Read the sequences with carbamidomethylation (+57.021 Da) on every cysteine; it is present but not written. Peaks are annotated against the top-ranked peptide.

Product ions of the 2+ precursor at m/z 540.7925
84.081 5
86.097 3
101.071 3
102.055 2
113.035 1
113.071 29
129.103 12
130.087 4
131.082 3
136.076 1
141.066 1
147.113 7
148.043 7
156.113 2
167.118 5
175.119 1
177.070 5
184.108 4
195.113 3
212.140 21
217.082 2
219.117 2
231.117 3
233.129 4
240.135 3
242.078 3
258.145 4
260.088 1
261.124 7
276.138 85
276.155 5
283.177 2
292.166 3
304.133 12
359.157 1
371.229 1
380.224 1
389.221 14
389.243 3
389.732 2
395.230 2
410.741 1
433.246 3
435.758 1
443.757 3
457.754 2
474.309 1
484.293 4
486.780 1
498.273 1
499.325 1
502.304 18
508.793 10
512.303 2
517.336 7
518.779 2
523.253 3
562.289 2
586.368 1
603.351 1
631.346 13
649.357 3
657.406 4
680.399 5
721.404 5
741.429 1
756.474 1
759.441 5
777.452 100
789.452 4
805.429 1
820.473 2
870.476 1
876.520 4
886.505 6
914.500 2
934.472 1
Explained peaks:
84.08 imm K-NH3
86.10 imm L/I
101.07 imm Q
102.06 imm E
129.10 y1-H2O
130.09 y1-NH3
147.11 y1
258.15 y2-H2O
276.14 a2
276.16 y2
304.13 b2
371.23 y3-H2O
380.22 y6-H2O 2+
389.22 y6 2+
389.24 y3
502.30 internal FLQL
759.44 y6-H2O
777.45 y6
805.43 b6
934.47 b7
Match: [Acetyl]-NFFLQLEK (0.95)
Modified residues: acetylation on the N-terminus; Molecular formula: C52H77N11O14; Theoretical neutral mass: 1079.5651 Da; Matched intensity: 57%; Neutral mass: 1079.570 Da; Order not fixed by the main ion series: N1-F2, F3-Q5

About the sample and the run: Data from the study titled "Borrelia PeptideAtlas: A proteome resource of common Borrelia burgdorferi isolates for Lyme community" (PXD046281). Sample origin: Borreliella burgdorferi. Conditions of this sample: run type: fraction series; strain: B31-5A4; extract: total proteome, high pH reversed-phase fractionation; fraction: fraction 14.